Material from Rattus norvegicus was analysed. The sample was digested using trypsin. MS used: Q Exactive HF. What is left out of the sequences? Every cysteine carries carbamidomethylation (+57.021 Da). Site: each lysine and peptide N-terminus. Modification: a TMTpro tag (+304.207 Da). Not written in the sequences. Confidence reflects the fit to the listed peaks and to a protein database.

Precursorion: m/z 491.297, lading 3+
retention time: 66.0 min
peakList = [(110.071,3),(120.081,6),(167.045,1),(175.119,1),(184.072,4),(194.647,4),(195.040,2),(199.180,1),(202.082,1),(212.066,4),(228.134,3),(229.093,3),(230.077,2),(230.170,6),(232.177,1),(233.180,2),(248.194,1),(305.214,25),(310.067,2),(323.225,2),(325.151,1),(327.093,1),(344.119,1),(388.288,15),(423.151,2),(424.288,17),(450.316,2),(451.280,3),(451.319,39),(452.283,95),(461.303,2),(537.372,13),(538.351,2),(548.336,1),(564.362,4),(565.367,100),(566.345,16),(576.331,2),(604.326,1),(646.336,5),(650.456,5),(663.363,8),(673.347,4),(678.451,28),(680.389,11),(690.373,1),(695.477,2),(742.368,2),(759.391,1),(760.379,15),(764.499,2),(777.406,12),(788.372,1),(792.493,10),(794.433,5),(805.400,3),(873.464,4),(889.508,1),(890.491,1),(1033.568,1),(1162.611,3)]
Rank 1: FLLNNDK
Conf.: 99%
PTMs: only the fixed ones | Elemental formula: C55[13C]14H112N12[15N]4O18 | Calculated mass: 1470.8692 Da | Measured neutral mass: 1470.869 Da | Stretches of unproven order: none
Fragment assignments: 120.081 is imm F, 202.082 is int. ND-CO, 228.134 is int. LN, 229.093 is int. NN, 230.077 is int. ND, 305.214 is intact tag, 344.119 is int. NND, 424.288 is a1, 451.319 is y1, 452.283 is b1, 537.372 is a2, 548.336 is y2-H2O, 565.367 is b2, 566.345 is y2, 650.456 is a3, 663.363 is y3-NH3, 678.451 is b3, 680.389 is y3, 764.499 is a4, 777.406 is y4-NH3, 792.493 is b4, 794.433 is y4, 889.508 is b5-NH3, 890.491 is y5-NH3